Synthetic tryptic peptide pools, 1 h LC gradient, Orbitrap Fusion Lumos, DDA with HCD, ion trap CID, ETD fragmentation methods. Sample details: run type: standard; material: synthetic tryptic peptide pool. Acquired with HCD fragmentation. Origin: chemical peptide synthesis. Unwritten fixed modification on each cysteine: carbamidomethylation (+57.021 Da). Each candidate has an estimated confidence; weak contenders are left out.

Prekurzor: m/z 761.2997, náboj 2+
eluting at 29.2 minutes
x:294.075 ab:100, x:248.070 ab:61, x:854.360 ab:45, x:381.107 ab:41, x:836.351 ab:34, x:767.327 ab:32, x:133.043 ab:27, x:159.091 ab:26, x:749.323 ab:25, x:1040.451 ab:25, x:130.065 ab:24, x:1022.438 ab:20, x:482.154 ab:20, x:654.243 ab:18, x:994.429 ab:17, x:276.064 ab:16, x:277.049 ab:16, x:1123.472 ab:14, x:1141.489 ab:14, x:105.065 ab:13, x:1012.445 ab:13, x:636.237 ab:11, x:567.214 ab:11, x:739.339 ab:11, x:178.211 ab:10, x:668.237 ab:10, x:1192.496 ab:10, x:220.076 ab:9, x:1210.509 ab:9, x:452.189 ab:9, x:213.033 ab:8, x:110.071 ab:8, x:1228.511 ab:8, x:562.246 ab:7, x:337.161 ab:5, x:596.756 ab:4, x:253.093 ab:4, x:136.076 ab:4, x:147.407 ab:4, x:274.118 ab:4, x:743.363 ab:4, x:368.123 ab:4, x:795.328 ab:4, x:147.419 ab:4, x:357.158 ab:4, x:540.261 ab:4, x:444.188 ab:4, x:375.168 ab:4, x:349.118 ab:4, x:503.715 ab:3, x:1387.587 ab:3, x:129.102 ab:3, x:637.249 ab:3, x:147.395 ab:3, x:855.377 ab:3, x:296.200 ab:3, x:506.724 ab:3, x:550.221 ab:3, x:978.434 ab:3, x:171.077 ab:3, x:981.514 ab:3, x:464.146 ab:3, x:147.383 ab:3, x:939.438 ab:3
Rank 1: AQHDDSLSWTSCD - 0.99
PTMs: only the fixed ones | Molecular formula: C61H88N18O26S | Calculated mass: 1520.5838 Da | Precursor error: +0.7 ppm | Explained intensity: 79% | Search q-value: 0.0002 | Precursor neutral mass: 1520.585 Da | Termini: one end was not made by the enzyme | Stretches of unproven order: A1-H3, C12-D13
What each peak is:
110.071: immonium H
133.043: immonium C(cam)
159.091: immonium W
220.076: internal SC-28
248.070: internal SC
253.093: internal HD
274.118: internal SW
276.064: y2-18
294.075: y2
337.161: b3
349.118: internal TSC
368.123: internal HDD
375.168: b7-18^2+
381.107: y3
452.189: b4
464.146: y4-18
482.154: y4
562.246: b10-18^2+
567.214: b5
636.237: b6-18
637.249: b6-18 M+1
654.243: b6
668.237: y5
739.339: a7
749.323: b7-18
767.327: b7
836.351: b8-18
854.360: b8
855.377: b8 M+1
1012.445: a9
1022.438: b9-18
1040.451: b9
1123.472: b10-18
1141.489: b10
1210.509: b11-18
1228.511: b11